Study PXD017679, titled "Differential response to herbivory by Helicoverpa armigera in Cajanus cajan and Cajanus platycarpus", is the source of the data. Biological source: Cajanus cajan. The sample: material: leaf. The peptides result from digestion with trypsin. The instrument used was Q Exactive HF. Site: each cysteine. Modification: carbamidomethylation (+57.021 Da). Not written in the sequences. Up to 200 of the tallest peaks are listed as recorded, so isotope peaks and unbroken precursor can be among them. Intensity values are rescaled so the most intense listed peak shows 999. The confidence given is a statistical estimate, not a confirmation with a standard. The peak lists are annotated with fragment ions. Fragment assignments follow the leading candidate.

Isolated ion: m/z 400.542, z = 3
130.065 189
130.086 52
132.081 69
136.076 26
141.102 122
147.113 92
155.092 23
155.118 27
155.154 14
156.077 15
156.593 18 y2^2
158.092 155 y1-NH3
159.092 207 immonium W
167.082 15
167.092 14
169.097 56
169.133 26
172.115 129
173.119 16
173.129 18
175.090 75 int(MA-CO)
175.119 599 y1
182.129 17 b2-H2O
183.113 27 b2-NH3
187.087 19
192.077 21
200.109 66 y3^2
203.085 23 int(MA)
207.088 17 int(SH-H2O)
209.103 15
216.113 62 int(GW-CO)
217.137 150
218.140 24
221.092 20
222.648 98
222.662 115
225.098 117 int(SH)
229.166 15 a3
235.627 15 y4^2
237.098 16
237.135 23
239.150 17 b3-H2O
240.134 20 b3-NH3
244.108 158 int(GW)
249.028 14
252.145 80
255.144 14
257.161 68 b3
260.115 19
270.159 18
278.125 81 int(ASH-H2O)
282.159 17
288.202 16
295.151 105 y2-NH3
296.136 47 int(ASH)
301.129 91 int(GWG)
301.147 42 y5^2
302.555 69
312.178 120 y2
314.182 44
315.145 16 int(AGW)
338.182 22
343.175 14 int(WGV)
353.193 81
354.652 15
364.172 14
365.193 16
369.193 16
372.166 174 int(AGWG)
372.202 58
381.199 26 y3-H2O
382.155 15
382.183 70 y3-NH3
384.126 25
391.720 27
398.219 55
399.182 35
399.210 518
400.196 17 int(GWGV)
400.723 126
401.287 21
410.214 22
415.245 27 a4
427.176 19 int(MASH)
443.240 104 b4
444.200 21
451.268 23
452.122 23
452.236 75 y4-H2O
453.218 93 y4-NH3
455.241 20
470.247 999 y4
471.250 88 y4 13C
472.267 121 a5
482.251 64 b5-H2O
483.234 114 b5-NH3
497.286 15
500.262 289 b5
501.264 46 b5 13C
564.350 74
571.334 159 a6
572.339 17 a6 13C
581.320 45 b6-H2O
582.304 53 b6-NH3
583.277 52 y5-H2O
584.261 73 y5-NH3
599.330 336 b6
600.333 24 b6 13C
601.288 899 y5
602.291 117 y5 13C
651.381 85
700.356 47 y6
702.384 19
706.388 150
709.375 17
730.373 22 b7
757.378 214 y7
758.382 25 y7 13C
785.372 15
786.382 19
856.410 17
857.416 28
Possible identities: {"KAGWGVMASHR": 0.99}
Bonds covered: 8 of 10
Source protein: phosphopyruvate hydratase (KK1_010181, A0A151TV65)
Protein positions: 380-390
Protein's organism: Cajanus cajan
Measured neutral mass: 1198.604 Da
Order taken from the database: K1-G3